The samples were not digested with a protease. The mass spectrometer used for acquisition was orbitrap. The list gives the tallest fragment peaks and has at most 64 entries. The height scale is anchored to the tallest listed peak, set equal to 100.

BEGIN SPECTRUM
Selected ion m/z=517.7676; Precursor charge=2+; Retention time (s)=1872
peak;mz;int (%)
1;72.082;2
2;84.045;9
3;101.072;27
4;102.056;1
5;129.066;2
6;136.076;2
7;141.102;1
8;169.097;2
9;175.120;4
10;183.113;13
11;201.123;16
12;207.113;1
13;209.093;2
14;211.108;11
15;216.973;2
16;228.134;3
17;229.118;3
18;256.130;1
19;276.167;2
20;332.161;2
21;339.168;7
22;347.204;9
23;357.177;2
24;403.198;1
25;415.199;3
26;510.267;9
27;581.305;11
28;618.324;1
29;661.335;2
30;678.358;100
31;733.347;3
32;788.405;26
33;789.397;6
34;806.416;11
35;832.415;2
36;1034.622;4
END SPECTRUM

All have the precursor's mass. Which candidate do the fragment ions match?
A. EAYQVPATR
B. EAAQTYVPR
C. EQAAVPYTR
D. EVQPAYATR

D; EVQPAYATR.

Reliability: 99%
Explained peaks: 72.082: imm(V); 84.045: imm(E-H2O); 101.072: imm(Q); 102.056: a(1); 136.076: imm(Y); 141.102: internal PA-CO; 169.097: internal PA; 175.120: y(1); 201.123: a(2); 211.108: b(2)-H2O; 228.134: internal VQ; 229.118: b(2); 276.167: y(2); 332.161: internal PAY; 339.168: b(3)-H2O; 347.204: y(3); 357.177: b(3); 403.198: internal PAYA; 510.267: y(4); 581.305: y(5); 661.335: y(6)-NH3; 678.358: y(6); 788.405: y(7)-H2O; 789.397: y(7)-NH3; 806.416: y(7)